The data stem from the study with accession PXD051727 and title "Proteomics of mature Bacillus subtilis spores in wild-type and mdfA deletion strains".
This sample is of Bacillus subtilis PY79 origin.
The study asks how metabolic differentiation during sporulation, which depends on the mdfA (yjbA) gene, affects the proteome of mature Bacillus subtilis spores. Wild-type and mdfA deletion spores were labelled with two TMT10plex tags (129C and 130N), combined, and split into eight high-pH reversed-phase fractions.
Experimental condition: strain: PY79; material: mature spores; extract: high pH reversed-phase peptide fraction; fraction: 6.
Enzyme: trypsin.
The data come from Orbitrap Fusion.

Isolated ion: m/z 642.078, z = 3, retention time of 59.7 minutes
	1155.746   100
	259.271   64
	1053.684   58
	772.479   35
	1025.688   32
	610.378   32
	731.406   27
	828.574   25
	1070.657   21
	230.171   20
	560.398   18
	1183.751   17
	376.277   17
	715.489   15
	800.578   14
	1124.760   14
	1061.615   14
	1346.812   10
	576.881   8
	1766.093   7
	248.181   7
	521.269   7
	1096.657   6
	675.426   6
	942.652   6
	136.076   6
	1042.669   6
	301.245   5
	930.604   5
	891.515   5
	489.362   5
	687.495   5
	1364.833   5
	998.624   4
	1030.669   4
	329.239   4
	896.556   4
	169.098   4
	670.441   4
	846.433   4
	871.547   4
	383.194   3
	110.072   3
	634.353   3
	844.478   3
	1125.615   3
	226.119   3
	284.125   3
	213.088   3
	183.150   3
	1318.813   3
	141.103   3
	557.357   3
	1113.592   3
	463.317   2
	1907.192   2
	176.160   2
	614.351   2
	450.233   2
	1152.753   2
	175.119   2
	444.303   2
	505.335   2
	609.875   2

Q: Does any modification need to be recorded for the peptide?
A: Reportable modification: yes; a TMT 6/10/11-plex tag on the N-terminus, a TMT 6/10/11-plex tag on K2 and a TMT 6/10/11-plex tag on K11.

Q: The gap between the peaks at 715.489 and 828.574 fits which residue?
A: They sit 113.085 apart, and that matches leucine or isoleucine (L/I) (residue mass 113.084).

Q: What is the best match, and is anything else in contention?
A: [TMT6plex]-QK[TMT6plex]LPQVPDALK[TMT6plex] (secure, 99%)

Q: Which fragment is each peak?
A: 230.171 [intact tag], 284.125 [int PDA], 376.277 [y1], 383.194 [int VPDA], 463.317 [b4(2+)], 489.362 [y2], 560.398 [y3], 576.881 [b6(2+)], 675.426 [y4], 687.495 [a2], 715.489 [b2], 772.479 [y5], 800.578 [a3], 828.574 [b3], 871.547 [y6], 1025.688 [a5], 1053.684 [b5], 1096.657 [y8], 1124.760 [a6], 1152.753 [b6], 1346.812 [b8-H2O], 1364.833 [b8]